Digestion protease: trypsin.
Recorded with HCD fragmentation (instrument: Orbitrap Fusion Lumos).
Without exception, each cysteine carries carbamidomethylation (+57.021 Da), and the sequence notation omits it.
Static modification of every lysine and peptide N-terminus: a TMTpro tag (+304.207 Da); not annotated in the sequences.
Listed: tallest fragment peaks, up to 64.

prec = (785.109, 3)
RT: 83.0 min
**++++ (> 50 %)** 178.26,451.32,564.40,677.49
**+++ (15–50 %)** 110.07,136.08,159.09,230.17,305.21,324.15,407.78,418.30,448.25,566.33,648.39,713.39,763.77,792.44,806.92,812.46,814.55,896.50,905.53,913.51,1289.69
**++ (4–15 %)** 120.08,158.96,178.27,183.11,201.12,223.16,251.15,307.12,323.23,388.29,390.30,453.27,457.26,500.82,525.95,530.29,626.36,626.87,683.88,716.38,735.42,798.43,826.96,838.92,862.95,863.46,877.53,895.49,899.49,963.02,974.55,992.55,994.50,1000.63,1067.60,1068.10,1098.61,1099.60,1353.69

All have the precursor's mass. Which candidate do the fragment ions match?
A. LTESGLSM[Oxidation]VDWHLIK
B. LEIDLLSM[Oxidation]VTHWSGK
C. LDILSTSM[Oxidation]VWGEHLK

Option A.

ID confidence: 0.99
Assigned peaks: y1 451.32, y2 564.40, y3 677.49, y4 814.55, y4 2+ 407.78, y5 1000.63, y5 2+ 500.82, b1 418.30, b3 648.39, b4 735.42, b5 792.44, b6 905.53, b7 992.55, b10 1353.69, b12 2+ 838.92, b7-H2O 974.55, b10-CH4SO 1289.69, a1 390.30, a6 877.53, prec-CH4SO 3+ 763.77, internal LS-H2O 183.11, internal LS 201.12, internal HL-CO 223.16, internal HL 251.15, internal WH 324.15, immonium H 110.07, immonium W 159.09, tag ion 305.21